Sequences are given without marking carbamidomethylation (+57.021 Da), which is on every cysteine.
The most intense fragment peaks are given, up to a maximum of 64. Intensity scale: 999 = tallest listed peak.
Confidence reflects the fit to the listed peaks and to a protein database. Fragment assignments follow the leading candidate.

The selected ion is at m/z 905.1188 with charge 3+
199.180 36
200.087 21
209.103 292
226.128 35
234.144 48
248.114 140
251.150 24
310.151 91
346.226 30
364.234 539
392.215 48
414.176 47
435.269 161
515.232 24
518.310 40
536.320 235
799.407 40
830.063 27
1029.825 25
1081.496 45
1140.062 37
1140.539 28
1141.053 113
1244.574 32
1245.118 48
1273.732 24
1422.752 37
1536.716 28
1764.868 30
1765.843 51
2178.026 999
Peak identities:
234.144: y2 +SK
392.215: y4 +SA
518.310: y9(2+)
1764.868: y15
2178.026: y20
1140.062: y21(2+) +T
364.234: b3 +IIH
435.269: b4 +A
536.320: b5 +T
346.226: b3-H2O
199.180: a2
209.103: internal HA
251.150: internal IH
310.151: internal HAT
Potential peptides: {"IIHATPGMGAPMDEQELRNFLSASK": "90%"}
Molecular formula: C117H189N33O37S2
Monoisotopic mass: 2712.3364 Da
From protein: Putative Pyridoxamine 5'-phosphate oxidase (NVIE_007030, A0A060HP24)
Organism: Nitrososphaera viennensis

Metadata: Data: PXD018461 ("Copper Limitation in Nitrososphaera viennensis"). The analysed material came from Nitrososphaera viennensis EN76. Experimental condition: strain: EN76; material: cells; treatment: copper limitation (TETA chelator); time: 13 days; extract: TRIzol protein extract. Proteins were subjected to digestion with trypsin. MS/MS acquired on Q Exactive Plus. Multiply charged fragments may be listed at their singly charged m/z, since the data were charge-deconvoluted.